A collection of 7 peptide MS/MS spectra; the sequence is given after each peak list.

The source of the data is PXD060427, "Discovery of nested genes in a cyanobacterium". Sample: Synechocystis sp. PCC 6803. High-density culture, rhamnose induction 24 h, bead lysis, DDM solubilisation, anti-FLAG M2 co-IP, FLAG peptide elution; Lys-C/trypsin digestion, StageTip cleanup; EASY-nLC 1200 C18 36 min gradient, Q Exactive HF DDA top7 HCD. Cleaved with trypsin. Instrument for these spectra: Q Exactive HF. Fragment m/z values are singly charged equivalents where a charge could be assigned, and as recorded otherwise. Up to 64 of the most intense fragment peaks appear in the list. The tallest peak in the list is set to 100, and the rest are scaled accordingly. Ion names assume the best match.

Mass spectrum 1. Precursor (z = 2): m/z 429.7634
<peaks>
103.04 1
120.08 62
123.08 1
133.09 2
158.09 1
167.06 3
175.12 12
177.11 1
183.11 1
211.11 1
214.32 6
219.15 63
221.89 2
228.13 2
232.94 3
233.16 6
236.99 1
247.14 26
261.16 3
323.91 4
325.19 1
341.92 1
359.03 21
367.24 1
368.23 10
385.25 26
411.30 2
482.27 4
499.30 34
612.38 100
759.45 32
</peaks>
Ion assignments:
- 175.12: y1
- 385.25: y3
- 499.30: y4
- 612.38: y5
- 759.45: y6
- 247.14: b2
- 158.09: y1-NH3
- 367.24: y3-H2O
- 368.23: y3-NH3
- 482.27: y4-NH3
- 219.15: a2
- 228.13: int(LN)
- 233.16: int(FL-CO)
- 261.16: int(FL)
- 325.19: int(LNP)
- 120.08: imm(F)
Peptide call: VFLNPLR, very strong, 99%
Modified residues: none
Chemical formula: C41H67N11O9
Precursor error: -0.1 ppm
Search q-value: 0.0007
Precursor neutral mass: 857.512 Da
Order not fixed by the main ion series: P5-L6

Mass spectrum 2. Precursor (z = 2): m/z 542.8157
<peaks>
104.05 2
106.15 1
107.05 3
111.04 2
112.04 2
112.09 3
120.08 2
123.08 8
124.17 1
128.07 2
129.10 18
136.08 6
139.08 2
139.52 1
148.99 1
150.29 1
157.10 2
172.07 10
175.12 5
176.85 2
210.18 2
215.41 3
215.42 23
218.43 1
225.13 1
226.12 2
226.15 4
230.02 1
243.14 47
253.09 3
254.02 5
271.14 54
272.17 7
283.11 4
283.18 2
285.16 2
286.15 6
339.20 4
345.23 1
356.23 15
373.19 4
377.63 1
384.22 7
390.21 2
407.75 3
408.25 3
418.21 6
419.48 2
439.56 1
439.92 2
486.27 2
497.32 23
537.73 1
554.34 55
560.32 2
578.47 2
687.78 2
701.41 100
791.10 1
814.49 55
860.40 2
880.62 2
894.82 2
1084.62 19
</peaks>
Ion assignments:
- 175.12: y1
- 272.17: y2
- 497.32: y4
- 554.34: y5
- 701.41: y6
- 814.49: y7
- 407.75: y7++
- 172.07: b3
- 271.14: b4
- 384.22: b5
- 243.14: a4
- 356.23: a5
- 1084.62: prec
- 129.10: int(GV-CO)
- 157.10: int(GV)
- 226.15: int(PK)
- 283.18: int(GPK)
- 112.09: imm(R-NH3)
- 120.08: imm(F)
- 408.25: y7++ isotope
Peptide call: GGGVIFGPKPR, very strong, 99%
Modified residues: none
Chemical formula: C50H81N15O12
Precursor error: -1.9 ppm
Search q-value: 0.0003
Precursor neutral mass: 1083.617 Da
Order not fixed by the main ion series: P8-K9

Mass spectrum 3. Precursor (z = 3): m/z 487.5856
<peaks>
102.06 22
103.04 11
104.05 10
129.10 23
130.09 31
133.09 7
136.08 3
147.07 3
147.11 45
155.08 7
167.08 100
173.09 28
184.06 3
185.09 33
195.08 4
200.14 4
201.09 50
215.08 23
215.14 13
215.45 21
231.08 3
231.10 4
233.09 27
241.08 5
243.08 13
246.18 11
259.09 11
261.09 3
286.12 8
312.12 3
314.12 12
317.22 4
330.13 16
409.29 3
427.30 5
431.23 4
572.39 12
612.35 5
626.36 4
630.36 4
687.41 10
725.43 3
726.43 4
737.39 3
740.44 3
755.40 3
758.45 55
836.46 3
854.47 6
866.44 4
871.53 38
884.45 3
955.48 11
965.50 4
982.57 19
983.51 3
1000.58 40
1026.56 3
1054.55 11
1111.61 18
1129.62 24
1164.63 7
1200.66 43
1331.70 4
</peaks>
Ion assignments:
- 147.11: y1
- 246.18: y2
- 317.22: y3
- 572.39: y5
- 687.41: y6
- 758.45: y7
- 871.53: y8
- 1000.58: y9
- 1129.62: y10
- 1200.66: y11
- 1331.70: y12
- 261.09: b2
- 129.10: y1-H2O
- 130.09: y1-NH3
- 740.44: y7-H2O
- 982.57: y9-H2O
- 1111.61: y10-H2O
- 243.08: b2-H2O
- 314.12: b3-H2O
- 102.06: a1
- 233.09: a2
- 173.09: int(AE-CO)
- 201.09: int(AE)
- 231.10: int(EE-CO)
- 241.08: int(EE-H2O)
- 259.09: int(EE)
- 312.12: int(AEE-H2O)
- 330.13: int(AEE)
- 104.05: imm(M)
Peptide call: EMAEEIADRVAVK, very strong, 99%
Modified residues: none
Chemical formula: C61H105N17O22S
Precursor error: +0.6 ppm
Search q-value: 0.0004
Precursor neutral mass: 1459.735 Da
Order not fixed by the main ion series: R9-V10

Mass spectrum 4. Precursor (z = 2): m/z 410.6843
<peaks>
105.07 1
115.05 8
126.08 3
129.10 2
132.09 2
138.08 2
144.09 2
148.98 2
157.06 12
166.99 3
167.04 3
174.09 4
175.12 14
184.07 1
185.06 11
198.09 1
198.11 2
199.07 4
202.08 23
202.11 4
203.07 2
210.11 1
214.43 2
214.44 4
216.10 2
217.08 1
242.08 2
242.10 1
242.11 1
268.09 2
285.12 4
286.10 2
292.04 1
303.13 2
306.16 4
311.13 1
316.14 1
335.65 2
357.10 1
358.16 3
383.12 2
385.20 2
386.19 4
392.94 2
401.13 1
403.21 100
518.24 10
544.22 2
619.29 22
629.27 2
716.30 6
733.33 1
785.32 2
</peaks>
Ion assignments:
- 175.12: y1
- 306.16: y2
- 403.21: y3
- 518.24: y4
- 619.29: y5
- 733.33: y6
- 202.08: b2
- 303.13: b3
- 385.20: y3-H2O
- 386.19: y3-NH3
- 716.30: y6-NH3
- 358.16: y6-H2O++
- 184.07: b2-H2O
- 185.06: b2-NH3
- 285.12: b3-H2O
- 286.10: b3-NH3
- 401.13: b4-NH3
- 174.09: a2
- 198.09: int(NT-H2O)
- 199.07: int(TD-H2O)
- 216.10: int(NT)
- 217.08: int(TD)
Peptide call: SNTDPMR, very strong, 99%
Modified residues: none
Chemical formula: C31H53N11O13S
Precursor error: -0.6 ppm
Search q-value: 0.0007
Precursor neutral mass: 819.354 Da
Order not fixed by the main ion series: none

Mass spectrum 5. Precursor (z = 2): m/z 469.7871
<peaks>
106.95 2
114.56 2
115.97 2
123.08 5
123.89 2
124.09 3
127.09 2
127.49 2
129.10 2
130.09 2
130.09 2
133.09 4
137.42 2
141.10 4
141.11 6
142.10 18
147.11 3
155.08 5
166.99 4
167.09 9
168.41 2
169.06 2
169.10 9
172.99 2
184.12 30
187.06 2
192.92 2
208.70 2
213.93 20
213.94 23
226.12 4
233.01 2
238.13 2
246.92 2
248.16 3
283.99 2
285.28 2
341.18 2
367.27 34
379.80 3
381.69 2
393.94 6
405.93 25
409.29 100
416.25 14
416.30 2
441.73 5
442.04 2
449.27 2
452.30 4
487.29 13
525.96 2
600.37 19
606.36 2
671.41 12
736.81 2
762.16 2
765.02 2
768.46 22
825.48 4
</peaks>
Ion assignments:
- 147.11: y1
- 248.16: y2
- 416.25: y4
- 487.29: y5
- 600.37: y6
- 671.41: y7
- 768.46: y8
- 825.48: y9
- 129.10: y1-H2O
- 130.09: y1-NH3
Peptide call: LGPALAPATK, very strong, 99%
Modified residues: none
Chemical formula: C43H75N11O12
Precursor error: -0.0 ppm
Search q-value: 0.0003
Precursor neutral mass: 937.560 Da
Order not fixed by the main ion series: P7-A8

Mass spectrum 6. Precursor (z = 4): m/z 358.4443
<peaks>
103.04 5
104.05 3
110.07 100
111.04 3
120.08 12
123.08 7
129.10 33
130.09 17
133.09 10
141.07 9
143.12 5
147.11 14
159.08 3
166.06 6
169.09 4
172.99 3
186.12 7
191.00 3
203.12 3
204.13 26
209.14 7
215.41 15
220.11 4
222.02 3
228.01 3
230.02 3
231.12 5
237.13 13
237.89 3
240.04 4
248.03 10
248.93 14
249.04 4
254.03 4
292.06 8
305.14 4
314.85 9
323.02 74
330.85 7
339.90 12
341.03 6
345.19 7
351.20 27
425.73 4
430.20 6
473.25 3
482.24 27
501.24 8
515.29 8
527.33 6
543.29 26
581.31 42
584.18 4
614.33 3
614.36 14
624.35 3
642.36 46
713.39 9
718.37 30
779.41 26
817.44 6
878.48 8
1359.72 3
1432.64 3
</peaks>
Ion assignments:
- 147.11: y1
- 204.13: y2
- 351.20: y3
- 482.24: y4
- 581.31: y5
- 718.37: y6
- 817.44: y7
- 1359.72: y12
- 501.24: b5
- 614.33: b6
- 713.39: b7
- 425.73: b8++
- 129.10: y1-H2O
- 130.09: y1-NH3
- 186.12: y2-H2O
- 159.08: a2
- 473.25: a5
- 203.12: int(VM-CO)
- 209.14: int(VH-CO)
- 231.12: int(VM)
- 237.13: int(VH)
- 430.20: int(DRTG)
- 104.05: imm(M)
- 110.07: imm(H)
- 120.08: imm(F)
Peptide call: ADRTGIVHVMFGK, very strong, 99%
Modified residues: none
Chemical formula: C63H103N19O17S
Precursor error: -1.3 ppm
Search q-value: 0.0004
Precursor neutral mass: 1429.748 Da
Order not fixed by the main ion series: D2-G5

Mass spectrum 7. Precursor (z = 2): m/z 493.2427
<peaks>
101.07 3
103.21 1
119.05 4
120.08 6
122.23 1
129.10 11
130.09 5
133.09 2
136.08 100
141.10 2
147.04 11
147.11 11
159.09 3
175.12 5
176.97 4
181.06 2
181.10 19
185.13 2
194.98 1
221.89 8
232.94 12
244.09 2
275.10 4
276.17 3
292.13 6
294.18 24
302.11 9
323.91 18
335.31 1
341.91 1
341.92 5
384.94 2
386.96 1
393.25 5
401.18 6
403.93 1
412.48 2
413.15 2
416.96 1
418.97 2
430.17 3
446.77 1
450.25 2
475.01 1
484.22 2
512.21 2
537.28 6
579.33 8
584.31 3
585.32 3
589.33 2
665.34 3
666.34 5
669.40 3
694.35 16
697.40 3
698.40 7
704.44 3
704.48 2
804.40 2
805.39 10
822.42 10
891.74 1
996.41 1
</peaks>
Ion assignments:
- 147.11: y1
- 294.18: y2
- 393.25: y3
- 579.33: y4
- 694.35: y5
- 822.42: y6
- 292.13: b2
- 129.10: y1-H2O
- 130.09: y1-NH3
- 276.17: y2-H2O
- 804.40: y6-H2O
- 805.39: y6-NH3
- 275.10: b2-NH3
- 244.09: int(QD)
- 302.11: int(DW)
- 401.18: int(DWV)
- 430.17: int(QDW)
- 101.07: imm(Q)
- 120.08: imm(F)
- 136.08: imm(Y)
- 159.09: imm(W)
Peptide call: YQDWVFK, very strong, 99%
Modified residues: none
Chemical formula: C49H64N10O12
Precursor error: +0.3 ppm
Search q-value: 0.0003
Precursor neutral mass: 984.471 Da
Order not fixed by the main ion series: none